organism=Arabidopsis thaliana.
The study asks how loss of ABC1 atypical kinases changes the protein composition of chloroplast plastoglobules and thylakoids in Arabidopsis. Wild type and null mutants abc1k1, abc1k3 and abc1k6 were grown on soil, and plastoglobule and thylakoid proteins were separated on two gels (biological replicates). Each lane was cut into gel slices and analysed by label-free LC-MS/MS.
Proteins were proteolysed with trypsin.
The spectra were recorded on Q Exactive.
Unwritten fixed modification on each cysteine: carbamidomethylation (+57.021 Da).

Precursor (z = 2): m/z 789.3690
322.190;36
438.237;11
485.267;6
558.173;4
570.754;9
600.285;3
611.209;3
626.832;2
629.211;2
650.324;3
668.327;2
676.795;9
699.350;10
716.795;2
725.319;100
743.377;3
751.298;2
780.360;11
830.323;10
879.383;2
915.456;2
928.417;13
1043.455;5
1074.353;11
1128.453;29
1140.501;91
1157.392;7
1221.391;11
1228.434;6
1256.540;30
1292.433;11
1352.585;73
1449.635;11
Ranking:
* KPPDPDNDVYDFR (firm, 99%)
Mods: none | Formula: C70H100N18O24 | Calculated mass: 1576.7158 Da | Error: +4.9 ppm | Share of listed intensity explained: 79% | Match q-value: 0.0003
Peak labels: [(322.19, "y2 +FR"), (600.29, "y4 +YD"), (699.35, "y5 +V"), (928.42, "y7 +ND"), (1043.46, "y8 +D"), (1140.50, "y9 +P"), (570.75, "y9++"), (1352.59, "y11 +PD"), (676.80, "y11++"), (1449.64, "y12 +P"), (725.32, "y12++"), (438.24, "b4"), (650.32, "b6 +PD"), (879.38, "b8 +ND"), (1256.54, "b11 +VYD"), (716.80, "y12-NH3++"), (780.36, "precursor-H2O++")]